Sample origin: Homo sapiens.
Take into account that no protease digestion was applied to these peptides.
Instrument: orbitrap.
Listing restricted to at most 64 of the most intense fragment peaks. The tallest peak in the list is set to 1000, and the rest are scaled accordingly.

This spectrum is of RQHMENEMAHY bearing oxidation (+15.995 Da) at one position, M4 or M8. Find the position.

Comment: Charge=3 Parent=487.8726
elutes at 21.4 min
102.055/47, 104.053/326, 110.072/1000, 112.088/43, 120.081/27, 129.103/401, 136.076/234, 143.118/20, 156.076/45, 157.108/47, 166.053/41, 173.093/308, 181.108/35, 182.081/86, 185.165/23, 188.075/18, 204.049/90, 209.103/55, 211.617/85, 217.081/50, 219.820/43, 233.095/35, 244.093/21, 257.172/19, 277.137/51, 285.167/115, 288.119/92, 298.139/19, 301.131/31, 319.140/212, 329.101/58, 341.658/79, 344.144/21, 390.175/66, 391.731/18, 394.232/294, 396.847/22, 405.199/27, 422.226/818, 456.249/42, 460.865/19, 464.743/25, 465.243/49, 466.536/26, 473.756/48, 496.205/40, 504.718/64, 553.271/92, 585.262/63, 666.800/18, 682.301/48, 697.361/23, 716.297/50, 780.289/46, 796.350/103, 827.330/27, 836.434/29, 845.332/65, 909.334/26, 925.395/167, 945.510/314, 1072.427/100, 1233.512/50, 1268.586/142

The location is M8: RQHMENEM(+15.99)AHY. b4 at 553.271, b6 at 796.350 and b7 at 925.395: consistent with M8, not with M4.

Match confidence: almost certain
What each peak is: 110.072: imm H, 422.226: b3, 104.053: imm M, 394.232: a3, 136.076: imm Y, 319.140: y2, 925.395: b7, 285.167: b2, 796.350: b6, 1072.427: b8, 553.271: b4, 182.081: y1, 211.617: b3²⁺, 341.658: b5²⁺, 390.175: y3, 209.103: int AH, 277.137: b4²⁺, 716.297: y6-CH4SO, 102.055: imm E, 112.088: imm R-NH3, 181.108: int AH-CO, 301.131: y2-H2O, 405.199: b3-NH3, 909.334: y7, 466.536: precursor-CH4SO³⁺, 244.093: int EN, 257.172: a2